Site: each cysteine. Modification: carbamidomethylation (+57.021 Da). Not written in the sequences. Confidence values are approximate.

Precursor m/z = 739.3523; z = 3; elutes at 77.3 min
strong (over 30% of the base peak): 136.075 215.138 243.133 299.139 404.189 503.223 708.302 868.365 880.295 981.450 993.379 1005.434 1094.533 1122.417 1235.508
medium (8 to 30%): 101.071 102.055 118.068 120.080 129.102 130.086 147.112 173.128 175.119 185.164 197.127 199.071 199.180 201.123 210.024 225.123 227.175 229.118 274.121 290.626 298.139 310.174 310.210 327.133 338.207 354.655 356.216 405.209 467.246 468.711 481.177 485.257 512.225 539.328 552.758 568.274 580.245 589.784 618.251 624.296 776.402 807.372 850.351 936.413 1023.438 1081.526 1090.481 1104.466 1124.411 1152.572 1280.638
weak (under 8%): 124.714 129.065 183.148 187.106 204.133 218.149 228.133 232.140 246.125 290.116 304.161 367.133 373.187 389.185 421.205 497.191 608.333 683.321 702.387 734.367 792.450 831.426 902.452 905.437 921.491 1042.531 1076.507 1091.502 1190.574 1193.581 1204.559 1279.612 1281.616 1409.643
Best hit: HGGN(deam)NVQVESVILEDGEQYK [85%] / HGGNN(deam)VQVESVILEDGEQYK [5%]
Same sequence; the site is what is uncertain.
Modified residues: deamidation on N4 | Theoretical neutral mass: 2215.0393 Da | Matched intensity: 43% | Backbone bonds with an ion: 13 of 19 | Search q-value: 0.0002 | Source protein: 3-dehydroquinate synthase (AXG93_4324s1570, A0A176W020) | Position in protein: 162-181 | Precursor neutral mass: 2215.035 Da | Residues whose order the peaks leave open: H1-N4, E14-D15, G16-Q18
Peak assignments, assuming the first:
  101.07 Q immonium
  102.06 E immonium
  129.10 y1-H2O
  130.09 y1-NH3
  136.08 Y immonium
  147.11 y1
  290.63 b6²⁺
  310.17 y2
  338.21 int ILE-H2O
  354.66 b7²⁺
  356.22 int ILE
  367.13 b4
  404.19 b8²⁺
  421.21 y3-NH3
  468.71 b9²⁺
  481.18 b5
  503.22 b10-H2O²⁺
  512.23 b10²⁺
  552.76 b11-H2O²⁺
  580.25 b6
  624.30 y5
  708.30 b7
  807.37 b8
  850.35 y7-H2O
  868.37 y7
  936.41 b9
  981.45 y8
  1005.43 b10-H2O
  1023.44 b10
  1094.53 y9
  1280.64 y11

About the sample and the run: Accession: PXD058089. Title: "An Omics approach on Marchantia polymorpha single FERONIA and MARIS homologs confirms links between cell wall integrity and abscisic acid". The analysed material came from Marchantia polymorpha. Sample details: run type: fraction series; material: thallus with rhizoids; pooled conditions: Tak-1, Tak-2, Mpfer-1, Mpmri-1; extract: strong cation exchange fractionation; fraction: SCX fraction 6. The proteins underwent trypsin digestion. The peptide ions were fragmented by HCD; the mass spectrometer was Q Exactive Plus.